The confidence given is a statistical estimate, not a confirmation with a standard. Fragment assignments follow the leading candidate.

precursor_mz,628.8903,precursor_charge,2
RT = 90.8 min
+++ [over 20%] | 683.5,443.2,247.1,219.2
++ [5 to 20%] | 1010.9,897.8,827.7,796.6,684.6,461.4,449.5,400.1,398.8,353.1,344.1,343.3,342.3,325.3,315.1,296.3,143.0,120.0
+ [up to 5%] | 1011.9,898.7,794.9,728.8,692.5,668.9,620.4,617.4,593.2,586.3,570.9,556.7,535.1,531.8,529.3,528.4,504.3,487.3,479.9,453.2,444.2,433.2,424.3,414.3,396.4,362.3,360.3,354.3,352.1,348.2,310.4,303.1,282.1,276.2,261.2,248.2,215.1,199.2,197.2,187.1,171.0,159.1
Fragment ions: 303.1 (y2 +QR), 487.3 (y4 +LA), 683.5 (y6 +PV), 796.6 (y7 +L), 398.8 (y7²⁺), 897.8 (y8 +T), 247.1 (b2 +FV), 360.3 (b3 +I), 461.4 (b4 +T), 443.2 (b4-H2O), 219.2 (a2), 444.2 (b4-H2O iso1), 684.6 (y6 iso1), 898.7 (y8 iso1)
Candidates, best first:
- FVITLPVLAQR, probability 99%
Modified residues: none
Formula: C60H101N15O14
Calculated monoisotopic mass: 1255.7652 Da
Bonds covered: 6 of 10
From protein: histidine kinase (BK022_02905, A0A1S1P4B9)
Position in protein: 539-549
Neutral mass: 1255.766 Da

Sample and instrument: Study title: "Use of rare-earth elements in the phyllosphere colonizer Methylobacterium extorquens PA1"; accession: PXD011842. This sample is of Methylorubrum extorquens PA1 origin. Experimental condition: strain: PA1; material: bacterial cells. Digestion: trypsin. Mass spectrometer: Orbitrap Fusion. Fragmentation method: HCD. MS2 resolution: low (0.5 m/z tolerance).